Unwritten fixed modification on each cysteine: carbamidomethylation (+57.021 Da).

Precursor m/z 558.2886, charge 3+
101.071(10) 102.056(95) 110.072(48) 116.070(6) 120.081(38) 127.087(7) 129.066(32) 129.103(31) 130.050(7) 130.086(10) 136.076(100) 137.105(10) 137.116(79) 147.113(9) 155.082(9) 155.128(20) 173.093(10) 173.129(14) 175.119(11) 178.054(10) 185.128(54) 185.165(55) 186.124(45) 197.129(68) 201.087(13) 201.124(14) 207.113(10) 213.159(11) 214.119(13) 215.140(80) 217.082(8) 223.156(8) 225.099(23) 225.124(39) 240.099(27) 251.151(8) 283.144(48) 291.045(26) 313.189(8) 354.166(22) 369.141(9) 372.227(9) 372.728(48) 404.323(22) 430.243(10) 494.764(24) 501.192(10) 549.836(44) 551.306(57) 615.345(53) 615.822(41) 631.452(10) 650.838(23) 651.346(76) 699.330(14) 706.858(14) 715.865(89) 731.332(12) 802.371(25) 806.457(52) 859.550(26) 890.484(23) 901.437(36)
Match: ELEAELEDER(+10)K(+8)QR(+10)
Confidence: high, 99%
Molecular formula: C49[13C]18H113N11[15N]10O27
Matched intensity: 36%
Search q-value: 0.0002
Precursor neutral mass: 1671.844 Da
Residues whose order the peaks leave open: E1-L2, E9-K11
Peaks accounted for:
101.071(10)[Imm-Q] 102.056(95)[a1] 110.072(48)[none] 116.070(6)[none] 120.081(38)[none] 127.087(7)[none] 129.066(32)[none] 129.103(31)[none] 130.050(7)[none] 130.086(10)[none] 136.076(100)[none] 137.105(10)[none] 137.116(79)[none] 147.113(9)[none] 155.082(9)[none] 155.128(20)[none] 173.093(10)[none] 173.129(14)[none] 175.119(11)[none] 178.054(10)[none] 185.128(54)[y1] 185.165(55)[none] 186.124(45)[none] 197.129(68)[none] 201.087(13)[none] 201.124(14)[none] 207.113(10)[none] 213.159(11)[none] 214.119(13)[none] 215.140(80)[a2] 217.082(8)[none] 223.156(8)[none] 225.099(23)[none] 225.124(39)[b2-H2O] 240.099(27)[none] 251.151(8)[none] 283.144(48)[none] 291.045(26)[none] 313.189(8)[y2] 354.166(22)[b3-H2O] 369.141(9)[none] 372.227(9)[none] 372.728(48)[y5++] 404.323(22)[none] 430.243(10)[y6++] 494.764(24)[y7++] 501.192(10)[none] 549.836(44)[none] 551.306(57)[y8++] 615.345(53)[none] 615.822(41)[y9++] 631.452(10)[none] 650.838(23)[none] 651.346(76)[y10++] 699.330(14)[none] 706.858(14)[y11-H2O++] 715.865(89)[y11++] 731.332(12)[none] 802.371(25)[none] 806.457(52)[none] 859.550(26)[none] 890.484(23)[none] 901.437(36)[none]

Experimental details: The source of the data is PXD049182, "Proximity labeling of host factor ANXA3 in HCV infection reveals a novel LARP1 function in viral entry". Sample details: organism: Homo sapiens; hepatitis C virus; strain: Huh7.5; material: cell lysate streptavidin pull-down; extract: biotinylated proteins, streptavidin enrichment, in-gel trypsin digest. Cleaved with trypsin. Instrument used: Q Exactive. Fragmentation used: HCD.